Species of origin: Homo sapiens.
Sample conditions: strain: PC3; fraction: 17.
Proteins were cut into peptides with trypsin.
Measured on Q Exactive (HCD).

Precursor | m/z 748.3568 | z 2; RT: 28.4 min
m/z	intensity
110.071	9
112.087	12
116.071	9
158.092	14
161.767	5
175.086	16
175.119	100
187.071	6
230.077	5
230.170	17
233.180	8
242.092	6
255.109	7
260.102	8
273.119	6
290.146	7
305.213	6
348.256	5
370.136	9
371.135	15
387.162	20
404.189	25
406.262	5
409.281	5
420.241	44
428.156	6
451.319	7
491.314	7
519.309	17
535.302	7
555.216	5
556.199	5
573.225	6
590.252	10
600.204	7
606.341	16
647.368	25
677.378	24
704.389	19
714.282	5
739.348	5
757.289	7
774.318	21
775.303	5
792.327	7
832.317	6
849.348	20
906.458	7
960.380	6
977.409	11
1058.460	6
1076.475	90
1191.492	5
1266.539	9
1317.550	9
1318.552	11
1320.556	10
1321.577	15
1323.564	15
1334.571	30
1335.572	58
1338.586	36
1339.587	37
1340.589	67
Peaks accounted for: y1 175.119 | y2 290.146 | y3 404.189 | y5 590.252 | y6 792.327 | y7 849.348 | y8 977.409 | y9 1076.475 | b1 420.241 | b2 519.309 | b3 647.368 | b4 704.389 | b5 906.458 | y1-NH3 158.092 | y2-NH3 273.119 | y3-NH3 387.162 | y5-NH3 573.225 | y6-H2O 774.318 | y6-NH3 775.303 | y7-NH3 832.317 | y8-NH3 960.380 | y9-H2O 1058.460 | a2 491.314 | p-H2O++ 739.348 | GE internal 187.071 | ND internal 230.077 | GW[Oxidation] internal 260.102 | immonium R-NH3 112.087 | intact tag 305.213
Suggested sequence: [TMTpro]-DVQGW[Oxidation]GENDR
Confidence in the match: 90%
Formula: C56[13C]7H95N17[15N]2O23
Intensity explained: 51%
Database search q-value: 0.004
Measured neutral mass: 1494.699 Da
Residues whose order the peaks leave open: G6-E7